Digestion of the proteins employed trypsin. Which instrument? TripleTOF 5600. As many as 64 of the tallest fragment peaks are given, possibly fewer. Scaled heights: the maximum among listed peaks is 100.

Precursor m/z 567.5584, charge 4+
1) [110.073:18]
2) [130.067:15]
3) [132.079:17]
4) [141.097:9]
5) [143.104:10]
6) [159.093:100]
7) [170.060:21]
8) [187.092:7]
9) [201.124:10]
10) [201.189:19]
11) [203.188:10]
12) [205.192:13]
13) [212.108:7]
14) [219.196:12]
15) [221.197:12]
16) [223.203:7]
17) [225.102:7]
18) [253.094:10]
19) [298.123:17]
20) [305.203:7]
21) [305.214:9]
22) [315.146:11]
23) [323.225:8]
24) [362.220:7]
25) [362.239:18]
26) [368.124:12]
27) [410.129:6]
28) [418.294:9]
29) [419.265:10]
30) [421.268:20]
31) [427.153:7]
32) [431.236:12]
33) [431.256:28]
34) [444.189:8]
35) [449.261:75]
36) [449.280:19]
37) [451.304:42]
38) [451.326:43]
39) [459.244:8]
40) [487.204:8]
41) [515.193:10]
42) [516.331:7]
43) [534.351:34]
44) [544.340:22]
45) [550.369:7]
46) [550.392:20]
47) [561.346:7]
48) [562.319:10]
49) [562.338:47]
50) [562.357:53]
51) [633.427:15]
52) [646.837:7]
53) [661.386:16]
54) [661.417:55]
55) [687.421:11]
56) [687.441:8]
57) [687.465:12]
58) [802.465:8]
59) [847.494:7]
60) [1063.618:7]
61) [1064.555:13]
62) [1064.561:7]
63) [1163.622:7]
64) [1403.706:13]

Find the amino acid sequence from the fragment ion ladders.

Precursor record: m/z 567.5584 | charge 4+ | neutral mass 2266.204 Da.

For the y series, read from the C-terminus and start from water plus a proton (19.018):
y1 451.326: +432.308 = K(+304.21)
y2 550.392: +99.066 = V
y3 687.441: +137.049 = H
y4 802.465: +115.024 = D
y6 1064.561: +262.096 = a gap (could be D + F, or M + M, in either order)
y7 1163.622: +99.061 = V
Mass difference, last y ion to MH+: 1103.59 = a gap, not read here

We read the b series from the N-terminus, starting from a proton (1.007):
b1 362.239: +361.232 = G with the terminal +304.21
b2 449.261: +87.022 = S
b3 562.357: +113.096 = L/I
b4 661.417: +99.060 = V
b5 847.494: +186.077 = W

Across the two ladders, b 847.494 to the complement of y 1163.622: 257.10 = a gap (could be A + W, or C(+57.02) + P, or E + Q, in either order)

These singly charged ions give only part of the sequence: [+304.2054]-GSLVW{257.10}V{262.096}DHVK[+304.2054]. Each L may be isoleucine.

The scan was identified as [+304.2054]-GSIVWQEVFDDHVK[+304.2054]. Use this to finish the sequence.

257.10 Da is QE, whose residues add up to 257.101.
262.096 Da is FD, whose residues add up to 262.095.
Calculated mass 2266.221 Da; observed 2266.204 Da.

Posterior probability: 99%
Peak assignments: W immonium (159.09), b2 (449.26), b4 (661.42), b3 (562.36), y1 (451.33), a3 (534.35), b2-18 (431.26), b3-18 (544.34), a2 (421.27), y2 (550.39), H immonium (110.07), b1 (362.24), y9-17 (1403.71), int WQ (315.15), int DH (253.09), int SI (201.12), y5^2 (459.24), y4 (802.47), y3 (687.44), b5 (847.49), y8^2 (646.84), y6 (1064.56), y7 (1163.62)